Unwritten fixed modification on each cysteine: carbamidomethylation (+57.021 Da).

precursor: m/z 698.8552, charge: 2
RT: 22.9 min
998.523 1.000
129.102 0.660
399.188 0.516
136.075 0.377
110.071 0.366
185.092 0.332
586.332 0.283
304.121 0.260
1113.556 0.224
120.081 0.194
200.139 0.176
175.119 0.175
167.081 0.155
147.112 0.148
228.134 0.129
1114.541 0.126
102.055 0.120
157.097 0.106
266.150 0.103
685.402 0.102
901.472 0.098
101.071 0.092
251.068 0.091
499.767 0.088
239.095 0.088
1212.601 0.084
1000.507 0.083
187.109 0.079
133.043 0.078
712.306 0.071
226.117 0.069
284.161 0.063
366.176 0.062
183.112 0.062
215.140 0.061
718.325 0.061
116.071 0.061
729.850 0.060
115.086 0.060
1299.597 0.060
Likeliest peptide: PSVDPSEVPSVQR 99%
Chemical formula: C59H97N17O22
Mass error: -2.5 ppm
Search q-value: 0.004
Neutral mass: 1395.696 Da
Stretches of unproven order: P1-S2, S6-E7, P9-Q12
Ion assignments:
101.071: imm(Q)
102.055: imm(E)
157.097: a2
167.081: b2-H2O
175.119: y1
185.092: b2
187.109: int(SV)
200.139: int(VQ-CO)
228.134: int(VQ)
266.150: b3-H2O
284.161: b3
399.188: b4
499.767: y9++
586.332: y5
685.402: y6
712.306: b7
901.472: y8
998.523: y9
1113.556: y10

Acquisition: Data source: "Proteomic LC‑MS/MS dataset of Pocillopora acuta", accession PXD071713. The sample material stems from Pocillopora acuta. Sample conditions: material: whole larvae (pool of 10); time: stage 4 settler. Digestion protease: trypsin. Mass spectrometer: Q Exactive HF. Fragmentation method: HCD.